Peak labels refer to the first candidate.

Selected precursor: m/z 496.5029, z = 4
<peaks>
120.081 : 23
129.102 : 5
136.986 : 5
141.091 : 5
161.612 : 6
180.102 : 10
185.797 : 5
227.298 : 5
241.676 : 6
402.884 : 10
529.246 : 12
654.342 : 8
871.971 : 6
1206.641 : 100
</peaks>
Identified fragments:
m/z 1206.641: y10
m/z 402.884: y10^3+
m/z 654.342: y11^2+
m/z 529.246: b5
m/z 129.102: y1-H2O
m/z 120.081: imm F
Leading candidate: IM(+15.99)GPNFTPGKKEDLYEK (confidence 0.60); or another sequence or form (confidence 0.40)
Neutral mass: 1981.982 Da

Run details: Species listed for the study: Spodoptera frugiperda and Trichoplusia ni. Experimental condition: strain: High Five; material: cells; extract: tryptic peptides, high pH reversed-phase prefractionated; method: MaxQuant Andromeda peak list, HCD FTMS. Proteolysis was carried out with trypsin. Where isotope peaks gave a fragment's charge, it was converted to its singly charged m/z.